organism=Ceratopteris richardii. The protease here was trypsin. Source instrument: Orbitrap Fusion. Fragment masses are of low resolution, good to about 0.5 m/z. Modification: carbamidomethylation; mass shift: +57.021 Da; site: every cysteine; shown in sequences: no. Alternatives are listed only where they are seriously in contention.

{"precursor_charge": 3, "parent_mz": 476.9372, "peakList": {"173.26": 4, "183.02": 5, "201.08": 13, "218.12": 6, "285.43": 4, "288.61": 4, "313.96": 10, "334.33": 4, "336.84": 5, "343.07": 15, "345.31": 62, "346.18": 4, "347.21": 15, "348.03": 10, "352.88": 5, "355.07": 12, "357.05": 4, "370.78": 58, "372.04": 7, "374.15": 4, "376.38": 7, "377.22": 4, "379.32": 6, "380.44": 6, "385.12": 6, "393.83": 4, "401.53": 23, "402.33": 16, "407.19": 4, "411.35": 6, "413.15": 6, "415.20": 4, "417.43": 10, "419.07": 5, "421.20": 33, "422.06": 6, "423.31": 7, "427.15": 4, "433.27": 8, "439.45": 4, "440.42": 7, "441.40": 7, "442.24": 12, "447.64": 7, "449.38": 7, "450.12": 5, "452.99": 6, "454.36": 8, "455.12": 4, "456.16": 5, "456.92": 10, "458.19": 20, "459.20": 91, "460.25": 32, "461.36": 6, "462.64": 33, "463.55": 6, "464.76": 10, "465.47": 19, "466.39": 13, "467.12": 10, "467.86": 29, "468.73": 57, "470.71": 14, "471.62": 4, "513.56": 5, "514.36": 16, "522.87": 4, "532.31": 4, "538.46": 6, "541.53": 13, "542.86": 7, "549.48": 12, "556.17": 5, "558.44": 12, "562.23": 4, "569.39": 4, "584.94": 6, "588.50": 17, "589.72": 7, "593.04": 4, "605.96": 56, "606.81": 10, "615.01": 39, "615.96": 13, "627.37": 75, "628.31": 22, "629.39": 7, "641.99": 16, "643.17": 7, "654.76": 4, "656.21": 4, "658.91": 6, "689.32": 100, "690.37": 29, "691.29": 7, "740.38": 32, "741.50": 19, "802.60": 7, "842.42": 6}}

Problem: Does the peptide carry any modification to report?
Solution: Nope.

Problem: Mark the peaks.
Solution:
218.12 → y2 +AK
347.21 → y3 +E
588.50 → y5 +QL
689.32 → y6 +T
345.31 → y6^2
802.60 → y7 +I
458.19 → y8^2 +L
558.44 → y10^2 +AE
615.01 → y11^2 +I
201.08 → b2 +AE
385.12 → b4 +IA
627.37 → b6 +EL
740.38 → b7 +I
370.78 → b7^2
421.20 → b8^2 +T
641.99 → b12^2
442.24 → y4-H2O
549.48 → y10-H2O^2
628.31 → b6 isotope
690.37 → y6 isotope
741.50 → b7 isotope

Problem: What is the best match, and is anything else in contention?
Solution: AEIAELITQLEAK (very high)

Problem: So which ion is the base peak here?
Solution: At m/z 689.32 the ion is y6, which denotes the last 6 residues (TQLEAK), charge 1+.